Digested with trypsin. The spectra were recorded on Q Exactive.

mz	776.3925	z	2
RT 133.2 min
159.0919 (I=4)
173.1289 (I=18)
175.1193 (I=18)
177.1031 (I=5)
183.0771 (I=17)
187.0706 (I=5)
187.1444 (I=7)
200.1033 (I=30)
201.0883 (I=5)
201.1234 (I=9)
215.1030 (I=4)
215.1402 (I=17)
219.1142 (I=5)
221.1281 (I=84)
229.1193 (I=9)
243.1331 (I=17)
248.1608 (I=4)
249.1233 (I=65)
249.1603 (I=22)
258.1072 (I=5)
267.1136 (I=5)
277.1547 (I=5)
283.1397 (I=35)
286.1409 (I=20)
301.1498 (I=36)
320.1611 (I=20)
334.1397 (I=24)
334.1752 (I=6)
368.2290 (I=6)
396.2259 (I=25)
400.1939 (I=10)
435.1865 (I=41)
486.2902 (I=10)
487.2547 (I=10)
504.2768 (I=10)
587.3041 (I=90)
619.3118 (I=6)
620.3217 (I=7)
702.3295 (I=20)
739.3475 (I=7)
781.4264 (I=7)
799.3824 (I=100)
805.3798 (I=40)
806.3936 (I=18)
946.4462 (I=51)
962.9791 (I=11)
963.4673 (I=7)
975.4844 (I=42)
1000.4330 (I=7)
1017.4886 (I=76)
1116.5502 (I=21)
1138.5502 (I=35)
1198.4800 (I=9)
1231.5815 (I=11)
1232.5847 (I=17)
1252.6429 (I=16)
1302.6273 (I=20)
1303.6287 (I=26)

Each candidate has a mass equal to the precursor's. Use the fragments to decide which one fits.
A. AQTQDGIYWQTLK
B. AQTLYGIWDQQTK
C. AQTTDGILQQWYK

Answer: B
A count of matched b and y ions gives 2 for A, 8 for B and 2 for C.

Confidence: secure
Fragment annotation: 248.1608 -> y(2), 504.2768 -> y(4), 619.3118 -> y(5), 805.3798 -> y(6), 975.4844 -> y(8), 1138.5502 -> y(9), 200.1033 -> b(2), 301.1498 -> b(3), 487.2547 -> y(4)-NH3, 183.0771 -> b(2)-NH3, 283.1397 -> b(3)-H2O, 396.2259 -> b(4)-H2O, 334.1752 -> int(LYG), 159.0919 -> Imm-W
Likely co-fragmented peptide: TFADVAFPDGHAFR/2 at m/z 775.87, with 175.1193 -> y(1), 249.1233 -> b(2), 320.1611 -> b(3), 435.1865 -> b(4), 587.3041 -> y(5), 702.3295 -> y(6), 799.3824 -> y(7), 946.4462 -> y(8), 1017.4886 -> y(9), 1116.5502 -> y(10), 1231.5815 -> y(11), 1302.6273 -> y(12)